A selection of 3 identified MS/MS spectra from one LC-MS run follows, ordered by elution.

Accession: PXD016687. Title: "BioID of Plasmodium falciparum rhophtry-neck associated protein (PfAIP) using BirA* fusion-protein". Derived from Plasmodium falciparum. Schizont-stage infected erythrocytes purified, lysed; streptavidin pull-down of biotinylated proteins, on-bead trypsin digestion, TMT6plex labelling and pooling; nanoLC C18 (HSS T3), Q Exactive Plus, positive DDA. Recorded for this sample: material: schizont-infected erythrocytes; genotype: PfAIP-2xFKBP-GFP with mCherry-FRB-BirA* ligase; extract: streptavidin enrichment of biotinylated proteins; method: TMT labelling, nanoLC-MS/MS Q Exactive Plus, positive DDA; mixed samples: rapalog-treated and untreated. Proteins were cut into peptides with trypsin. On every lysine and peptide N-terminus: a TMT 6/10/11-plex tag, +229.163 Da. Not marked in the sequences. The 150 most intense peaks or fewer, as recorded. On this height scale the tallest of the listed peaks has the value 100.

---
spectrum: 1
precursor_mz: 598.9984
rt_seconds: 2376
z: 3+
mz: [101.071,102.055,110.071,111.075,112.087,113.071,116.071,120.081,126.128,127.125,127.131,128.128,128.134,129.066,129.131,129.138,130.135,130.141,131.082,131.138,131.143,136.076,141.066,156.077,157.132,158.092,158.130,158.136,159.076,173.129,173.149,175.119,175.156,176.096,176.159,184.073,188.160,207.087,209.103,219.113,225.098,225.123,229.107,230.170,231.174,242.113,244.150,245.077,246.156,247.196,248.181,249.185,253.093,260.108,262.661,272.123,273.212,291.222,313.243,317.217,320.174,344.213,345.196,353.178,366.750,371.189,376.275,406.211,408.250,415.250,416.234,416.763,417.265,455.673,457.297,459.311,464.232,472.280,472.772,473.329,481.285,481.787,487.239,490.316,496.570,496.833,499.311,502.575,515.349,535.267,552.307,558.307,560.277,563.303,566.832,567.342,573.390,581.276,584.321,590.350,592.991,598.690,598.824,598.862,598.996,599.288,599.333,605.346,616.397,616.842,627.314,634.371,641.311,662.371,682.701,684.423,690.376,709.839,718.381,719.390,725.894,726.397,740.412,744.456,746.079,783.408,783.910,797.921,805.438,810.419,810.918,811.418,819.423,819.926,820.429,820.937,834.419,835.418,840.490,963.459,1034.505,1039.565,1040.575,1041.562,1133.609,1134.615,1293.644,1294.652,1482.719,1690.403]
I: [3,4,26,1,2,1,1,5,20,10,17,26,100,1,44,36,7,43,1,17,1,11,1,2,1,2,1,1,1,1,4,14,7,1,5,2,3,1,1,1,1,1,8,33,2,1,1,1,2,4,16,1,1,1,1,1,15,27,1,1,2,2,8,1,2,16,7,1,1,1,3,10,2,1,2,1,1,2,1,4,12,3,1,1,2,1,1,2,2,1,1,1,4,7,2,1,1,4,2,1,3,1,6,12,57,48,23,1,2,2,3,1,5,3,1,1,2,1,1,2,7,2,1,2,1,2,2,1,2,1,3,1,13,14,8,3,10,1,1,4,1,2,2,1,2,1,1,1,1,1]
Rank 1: DAFVGDEAQTKR
Probability: 0.99
Modified residues: only the fixed ones
Elemental formula: C72[13C]8H129N19[15N]2O25
Theoretical neutral mass: 1793.9678 Da
Bonds covered: 10 of 11
Protein's organism: Plasmodium falciparum
Peak identities:
- immonium Q, 101.071
- immonium E, 102.055
- immonium R-NH3, 112.087
- immonium F, 120.081
- reporter, 126.128
- reporter, 127.125
- reporter, 127.131
- reporter, 128.128
- reporter, 128.134
- reporter, 129.131
- reporter, 129.138
- reporter, 130.135
- reporter, 130.141
- reporter, 131.138
- reporter, 131.143
- y1-NH3, 158.092
- y1, 175.119
- intact tag, 230.170
- intact tag isotope, 231.174
- int(VGD), 272.123
- y3++, 317.217
- b1, 345.196
- y5-NH3++, 408.250
- b2, 416.234
- y5++, 416.763
- y5++ isotope, 417.265
- y6-H2O++, 472.280
- y6-NH3++, 472.772
- y6++, 481.285
- y6++ isotope, 481.787
- y2-NH3, 515.349
- y8-H2O++, 558.307
- b3, 563.303
- precursor-H2O+++, 592.991
- precursor+++, 598.996
- precursor+++ isotope, 599.333
- y3-NH3, 616.397
- y9++, 616.842
- a4, 634.371
- b4, 662.371
- y10++, 690.376
- b5, 719.390
- y11++, 725.894
- y11++ isotope, 726.397
- y4-NH3, 744.456
- b6, 834.419
- b6 isotope, 835.418
- b7, 963.459
- b8, 1034.505
- y8, 1133.609
- y8 isotope, 1134.615

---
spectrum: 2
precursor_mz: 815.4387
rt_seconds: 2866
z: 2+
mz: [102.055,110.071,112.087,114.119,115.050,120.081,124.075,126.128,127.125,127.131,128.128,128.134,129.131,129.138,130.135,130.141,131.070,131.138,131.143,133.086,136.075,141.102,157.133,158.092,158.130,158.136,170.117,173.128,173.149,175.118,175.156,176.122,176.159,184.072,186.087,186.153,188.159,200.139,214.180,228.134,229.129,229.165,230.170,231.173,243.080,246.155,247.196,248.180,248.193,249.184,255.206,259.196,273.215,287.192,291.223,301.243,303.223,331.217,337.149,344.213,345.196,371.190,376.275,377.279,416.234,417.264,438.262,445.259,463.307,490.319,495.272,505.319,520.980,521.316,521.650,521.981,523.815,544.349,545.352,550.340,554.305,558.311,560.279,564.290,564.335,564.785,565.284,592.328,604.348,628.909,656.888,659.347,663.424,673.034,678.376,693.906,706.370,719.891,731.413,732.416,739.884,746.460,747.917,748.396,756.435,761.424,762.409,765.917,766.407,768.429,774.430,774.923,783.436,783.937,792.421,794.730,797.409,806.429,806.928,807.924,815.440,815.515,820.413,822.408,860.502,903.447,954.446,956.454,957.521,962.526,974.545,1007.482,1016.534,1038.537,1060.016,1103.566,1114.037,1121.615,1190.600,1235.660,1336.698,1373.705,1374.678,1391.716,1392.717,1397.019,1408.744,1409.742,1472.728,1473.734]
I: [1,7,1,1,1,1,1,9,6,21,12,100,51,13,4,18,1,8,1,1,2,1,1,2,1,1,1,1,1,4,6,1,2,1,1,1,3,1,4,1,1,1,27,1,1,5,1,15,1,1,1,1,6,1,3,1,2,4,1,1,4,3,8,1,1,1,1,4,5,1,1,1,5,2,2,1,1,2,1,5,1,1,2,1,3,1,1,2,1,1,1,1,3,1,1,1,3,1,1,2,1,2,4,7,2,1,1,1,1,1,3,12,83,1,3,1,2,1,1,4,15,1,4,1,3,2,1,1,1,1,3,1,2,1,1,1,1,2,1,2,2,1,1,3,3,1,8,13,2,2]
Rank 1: TNFNNM(+15.99)LSSK
Probability: 0.90
Modified residues: oxidation on M6
Elemental formula: C64[13C]8H118N16[15N]2O22S
Theoretical neutral mass: 1628.8598 Da
Bonds covered: 9 of 9
Protein's organism: Plasmodium falciparum
Peak identities:
- immonium F, 120.081
- reporter, 126.128
- reporter, 127.125
- reporter, 127.131
- reporter, 128.128
- reporter, 128.134
- reporter, 129.131
- reporter, 129.138
- reporter, 130.135
- reporter, 130.141
- reporter, 131.138
- reporter, 131.143
- intact tag, 230.170
- intact tag isotope, 231.173
- a1, 303.223
- b1, 331.217
- y1, 376.275
- y1 isotope, 377.279
- a2, 417.264
- b2, 445.259
- y2, 463.307
- y3, 550.340
- a3, 564.335
- b3, 592.328
- y4, 663.424
- a4, 678.376
- b4, 706.370
- y5-CH4SO, 746.460
- precursor-CH4SO++, 783.436
- precursor-CH4SO++ isotope, 783.937
- a5, 792.421
- precursor-H2O++, 806.429
- precursor-H2O++ isotope, 806.928
- precursor++, 815.440
- b5, 820.413
- y6-CH4SO, 860.502
- b6-CH4SO, 903.447
- y7-CH4SO, 974.545
- b7-CH4SO, 1016.534
- y7, 1038.537
- b8-CH4SO, 1103.566
- y8-CH4SO, 1121.615
- b9-CH4SO, 1190.600
- y9-CH4SO, 1235.660

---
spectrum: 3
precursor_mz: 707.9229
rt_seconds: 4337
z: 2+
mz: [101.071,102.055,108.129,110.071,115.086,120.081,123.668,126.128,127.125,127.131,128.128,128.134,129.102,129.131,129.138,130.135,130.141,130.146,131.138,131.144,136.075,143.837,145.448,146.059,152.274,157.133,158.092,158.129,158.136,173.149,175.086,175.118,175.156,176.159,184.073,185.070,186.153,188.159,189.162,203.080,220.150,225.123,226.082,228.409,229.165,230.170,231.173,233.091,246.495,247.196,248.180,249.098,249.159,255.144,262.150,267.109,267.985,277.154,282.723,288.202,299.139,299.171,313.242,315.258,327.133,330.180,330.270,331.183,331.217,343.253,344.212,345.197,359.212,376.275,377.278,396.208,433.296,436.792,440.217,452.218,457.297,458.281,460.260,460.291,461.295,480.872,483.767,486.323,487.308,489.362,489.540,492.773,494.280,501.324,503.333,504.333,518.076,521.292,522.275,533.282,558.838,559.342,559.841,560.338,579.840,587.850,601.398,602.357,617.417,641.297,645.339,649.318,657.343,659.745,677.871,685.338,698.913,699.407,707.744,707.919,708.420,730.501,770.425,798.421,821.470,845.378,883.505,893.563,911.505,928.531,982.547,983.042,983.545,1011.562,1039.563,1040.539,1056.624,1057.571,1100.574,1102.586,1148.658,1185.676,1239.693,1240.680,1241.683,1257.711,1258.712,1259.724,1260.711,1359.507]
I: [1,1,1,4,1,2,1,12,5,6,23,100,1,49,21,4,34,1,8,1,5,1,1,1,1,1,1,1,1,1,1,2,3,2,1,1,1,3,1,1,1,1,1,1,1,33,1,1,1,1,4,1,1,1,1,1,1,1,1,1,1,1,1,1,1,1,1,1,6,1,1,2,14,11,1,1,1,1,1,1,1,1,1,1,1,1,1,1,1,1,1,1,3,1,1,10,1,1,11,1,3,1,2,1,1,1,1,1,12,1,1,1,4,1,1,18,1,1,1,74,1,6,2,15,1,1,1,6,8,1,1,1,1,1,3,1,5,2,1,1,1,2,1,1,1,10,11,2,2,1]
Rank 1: EYYIIQK
Probability: 0.99
Modified residues: only the fixed ones
Elemental formula: C62[13C]8H109N11[15N]2O17
Theoretical neutral mass: 1413.8273 Da
Bonds covered: 6 of 6
Protein's organism: Plasmodium falciparum
Peak identities:
- immonium Q, 101.071
- immonium E, 102.055
- reporter, 126.128
- reporter, 127.125
- reporter, 127.131
- reporter, 128.128
- reporter, 128.134
- reporter, 129.131
- reporter, 129.138
- reporter, 130.135
- reporter, 130.141
- reporter, 130.146
- reporter, 131.138
- reporter, 131.144
- immonium Y, 136.075
- intact tag, 230.170
- intact tag isotope, 231.173
- int(YI-CO), 249.159
- int(YI), 277.154
- int(YY-CO), 299.139
- int(YY), 327.133
- a1, 331.217
- b1, 359.212
- y1, 376.275
- y1 isotope, 377.278
- int(YYI), 440.217
- y2-H2O, 486.323
- y2-NH3, 487.308
- a2, 494.280
- y2, 504.333
- b2, 522.275
- y3, 617.417
- a3, 657.343
- b3, 685.338
- precursor-H2O++, 698.913
- precursor-NH3++, 699.407
- precursor++, 707.919
- precursor++ isotope, 708.420
- y4, 730.501
- a4, 770.425
- b4, 798.421
- a5, 883.505
- y5, 893.563
- b5, 911.505
- a6, 1011.562
- b6, 1039.563
- y6, 1056.624